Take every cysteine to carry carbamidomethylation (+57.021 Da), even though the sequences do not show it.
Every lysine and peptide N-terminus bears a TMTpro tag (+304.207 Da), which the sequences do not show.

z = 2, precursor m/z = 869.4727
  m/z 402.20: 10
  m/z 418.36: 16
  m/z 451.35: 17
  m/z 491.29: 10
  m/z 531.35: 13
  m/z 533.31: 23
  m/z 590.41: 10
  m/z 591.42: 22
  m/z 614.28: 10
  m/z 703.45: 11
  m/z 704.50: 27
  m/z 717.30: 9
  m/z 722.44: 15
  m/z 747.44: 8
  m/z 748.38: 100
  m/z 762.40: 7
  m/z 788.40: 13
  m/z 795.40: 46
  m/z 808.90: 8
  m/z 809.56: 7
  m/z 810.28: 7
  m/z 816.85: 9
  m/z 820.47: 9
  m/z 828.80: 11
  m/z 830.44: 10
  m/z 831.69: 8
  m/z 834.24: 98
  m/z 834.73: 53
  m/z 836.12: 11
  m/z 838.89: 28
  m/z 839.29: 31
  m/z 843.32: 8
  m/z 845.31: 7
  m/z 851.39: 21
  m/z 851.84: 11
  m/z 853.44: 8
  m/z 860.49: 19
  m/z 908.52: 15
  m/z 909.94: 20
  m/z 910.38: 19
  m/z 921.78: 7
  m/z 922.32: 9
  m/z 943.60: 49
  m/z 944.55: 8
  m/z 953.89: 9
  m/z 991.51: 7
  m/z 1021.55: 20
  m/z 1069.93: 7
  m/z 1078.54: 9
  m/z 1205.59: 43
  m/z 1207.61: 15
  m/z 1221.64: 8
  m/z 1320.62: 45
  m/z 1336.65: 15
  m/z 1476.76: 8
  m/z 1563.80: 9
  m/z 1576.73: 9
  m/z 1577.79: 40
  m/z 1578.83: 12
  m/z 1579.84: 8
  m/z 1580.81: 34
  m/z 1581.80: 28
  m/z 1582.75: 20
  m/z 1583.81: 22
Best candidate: IDFDLLGEEGVAR, very strong
Modifications: only the fixed ones; Mass error: +2.2 ppm; Intensity explained: 31%; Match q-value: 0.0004; Protein: D-2-hydroxyglutarate dehydrogenase (KY5_3590c, A0A291QAM8); Species: Streptomyces formicae; Observed mass: 1736.931 Da
Fragment ions: 943.60 y_9; 795.40 b_4; 1320.62 y_12; 1205.59 y_11; 533.31 b_2; 1021.55 b_6; 860.49 precursor-H2O 2+; 418.36 b_1; 908.52 b_5; 1207.61 b_8; 1336.65 b_9; 531.35 y_5; 402.20 y_4; 830.44 y_8; 1563.80 b_12; 717.30 y_7; 1078.54 b_7; 944.55 y_9 iso1

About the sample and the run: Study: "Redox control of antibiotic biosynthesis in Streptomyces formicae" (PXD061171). Taxonomy: Streptomyces formicae. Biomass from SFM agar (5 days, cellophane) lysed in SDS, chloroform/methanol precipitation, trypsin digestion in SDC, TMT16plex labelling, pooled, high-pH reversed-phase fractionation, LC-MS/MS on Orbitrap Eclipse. Sample conditions: material: whole-cell biomass; medium: SFM agar; time: 5 days growth. The sample was digested using trypsin. Instrument used: Orbitrap Eclipse. Fragmentation used: CID. Fragment tolerance: 0.5 m/z.